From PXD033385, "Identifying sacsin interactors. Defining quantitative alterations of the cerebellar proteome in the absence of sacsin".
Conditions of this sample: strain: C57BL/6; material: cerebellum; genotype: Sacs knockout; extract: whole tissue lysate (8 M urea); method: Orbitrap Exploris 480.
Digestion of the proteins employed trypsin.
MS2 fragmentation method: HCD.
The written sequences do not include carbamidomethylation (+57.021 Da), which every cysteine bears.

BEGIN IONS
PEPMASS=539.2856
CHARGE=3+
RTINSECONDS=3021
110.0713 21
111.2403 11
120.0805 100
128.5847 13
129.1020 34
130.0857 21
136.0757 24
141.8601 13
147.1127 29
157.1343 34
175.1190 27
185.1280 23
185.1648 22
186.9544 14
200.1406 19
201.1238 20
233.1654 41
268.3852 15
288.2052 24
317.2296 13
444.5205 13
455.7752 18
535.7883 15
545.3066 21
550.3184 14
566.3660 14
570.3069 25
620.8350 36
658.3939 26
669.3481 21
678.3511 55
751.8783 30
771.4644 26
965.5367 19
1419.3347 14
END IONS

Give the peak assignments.
175.1190 is y1 +R; 288.2052 is y2 +L; 545.3066 is y4 +QE; 658.3939 is y5 +I; 771.4644 is y6 +L; 965.5367 is y8 +GH; 570.3069 is y10++ +SS; 620.8350 is y11++ +T; 678.3511 is y12++ +D; 751.8783 is y13++ +F; 669.3481 is y12-H2O++; 233.1654 is a2; 110.0713 is imm H; 120.0805 is imm F

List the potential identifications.
IFDTSSGHLIQELR
Confidence in the match: high

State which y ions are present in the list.
y1, y2, y4, y5, y6, y8, y10, y11, y12 and y13.

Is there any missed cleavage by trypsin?
Count: 0.

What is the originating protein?
WD repeat domain phosphoinositide-interacting protein 3 (WDR45B, Q5MNZ6, Homo sapiens), residues 212 to 225; number of other genes with the same peptide: 1.

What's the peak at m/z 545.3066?
That peak, m/z 545.3066, is y4: the last 4 residues (QELR), charge 1+.